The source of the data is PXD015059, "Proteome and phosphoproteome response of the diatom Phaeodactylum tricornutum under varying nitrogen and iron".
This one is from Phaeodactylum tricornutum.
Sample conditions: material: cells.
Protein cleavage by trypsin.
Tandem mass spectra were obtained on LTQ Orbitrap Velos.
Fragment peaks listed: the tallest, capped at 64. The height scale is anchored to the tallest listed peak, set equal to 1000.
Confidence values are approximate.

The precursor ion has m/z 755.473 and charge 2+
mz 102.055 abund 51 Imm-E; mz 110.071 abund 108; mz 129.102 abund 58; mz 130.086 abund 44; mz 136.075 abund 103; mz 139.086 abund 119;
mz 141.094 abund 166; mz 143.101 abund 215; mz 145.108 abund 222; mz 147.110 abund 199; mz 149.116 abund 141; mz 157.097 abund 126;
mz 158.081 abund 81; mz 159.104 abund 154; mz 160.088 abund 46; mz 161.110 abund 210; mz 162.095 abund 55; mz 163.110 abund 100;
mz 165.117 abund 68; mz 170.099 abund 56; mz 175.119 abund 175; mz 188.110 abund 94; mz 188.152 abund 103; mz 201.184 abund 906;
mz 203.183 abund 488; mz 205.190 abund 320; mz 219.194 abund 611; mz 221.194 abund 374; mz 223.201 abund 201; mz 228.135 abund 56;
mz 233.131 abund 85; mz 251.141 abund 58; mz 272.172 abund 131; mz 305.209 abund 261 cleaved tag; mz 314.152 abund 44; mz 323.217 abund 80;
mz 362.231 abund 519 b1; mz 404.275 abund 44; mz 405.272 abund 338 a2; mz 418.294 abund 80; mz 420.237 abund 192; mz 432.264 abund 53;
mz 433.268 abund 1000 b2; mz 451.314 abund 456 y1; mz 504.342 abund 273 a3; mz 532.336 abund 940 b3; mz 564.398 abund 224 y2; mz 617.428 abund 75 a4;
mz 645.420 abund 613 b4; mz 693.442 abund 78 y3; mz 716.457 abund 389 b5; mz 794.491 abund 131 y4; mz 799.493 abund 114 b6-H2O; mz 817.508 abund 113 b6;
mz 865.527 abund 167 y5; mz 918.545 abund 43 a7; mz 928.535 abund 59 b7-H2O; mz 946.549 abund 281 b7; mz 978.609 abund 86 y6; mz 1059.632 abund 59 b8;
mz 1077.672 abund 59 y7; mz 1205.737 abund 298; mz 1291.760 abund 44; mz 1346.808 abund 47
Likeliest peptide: [iTRAQ8plex]-GAVLATELK[iTRAQ8plex]
Confidence: secure
Elemental formula: C54[13C]14H120N16[15N]2O19
Share of listed intensity explained: 48%
Cleavages seen: 8 of 8
Stretches of unproven order: none